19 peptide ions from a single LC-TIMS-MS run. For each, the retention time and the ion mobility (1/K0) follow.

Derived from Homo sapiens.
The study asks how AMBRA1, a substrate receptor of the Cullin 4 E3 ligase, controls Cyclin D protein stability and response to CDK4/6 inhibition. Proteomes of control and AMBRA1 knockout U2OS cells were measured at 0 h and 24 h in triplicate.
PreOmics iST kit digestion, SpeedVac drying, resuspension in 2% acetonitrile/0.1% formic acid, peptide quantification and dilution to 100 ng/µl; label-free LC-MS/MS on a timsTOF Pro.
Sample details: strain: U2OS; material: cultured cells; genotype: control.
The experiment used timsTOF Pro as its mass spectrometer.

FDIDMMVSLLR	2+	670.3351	36.5	0.957
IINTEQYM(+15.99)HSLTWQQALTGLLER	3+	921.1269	33.4	1.018
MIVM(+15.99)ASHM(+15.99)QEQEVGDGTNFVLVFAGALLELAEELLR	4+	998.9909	47.3	1.145
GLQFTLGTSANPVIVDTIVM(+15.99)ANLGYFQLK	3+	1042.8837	42.9	1.093
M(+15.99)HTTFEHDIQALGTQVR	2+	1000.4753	18.1	1.190
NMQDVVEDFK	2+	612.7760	19.3	0.927
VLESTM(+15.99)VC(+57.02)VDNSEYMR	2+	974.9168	17.5	1.148
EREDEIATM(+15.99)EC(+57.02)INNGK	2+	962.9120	9.3	1.103
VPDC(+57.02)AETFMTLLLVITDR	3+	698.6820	46.6	0.944
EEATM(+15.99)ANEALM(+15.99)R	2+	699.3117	7.8	0.973
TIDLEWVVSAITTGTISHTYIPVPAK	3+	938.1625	42.5	1.059
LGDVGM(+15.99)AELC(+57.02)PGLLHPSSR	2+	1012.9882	20.8	1.194
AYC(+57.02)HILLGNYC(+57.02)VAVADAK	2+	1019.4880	22.3	1.227
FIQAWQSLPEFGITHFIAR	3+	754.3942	34.4	1.004
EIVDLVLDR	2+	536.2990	22.9	0.894
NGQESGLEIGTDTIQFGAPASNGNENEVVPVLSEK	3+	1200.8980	29.1	1.145
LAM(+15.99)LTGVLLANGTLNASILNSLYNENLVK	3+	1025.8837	39.8	1.100
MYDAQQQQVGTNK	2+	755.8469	6.7	1.000
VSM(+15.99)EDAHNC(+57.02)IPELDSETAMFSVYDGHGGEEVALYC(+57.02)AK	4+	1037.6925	27.3	1.203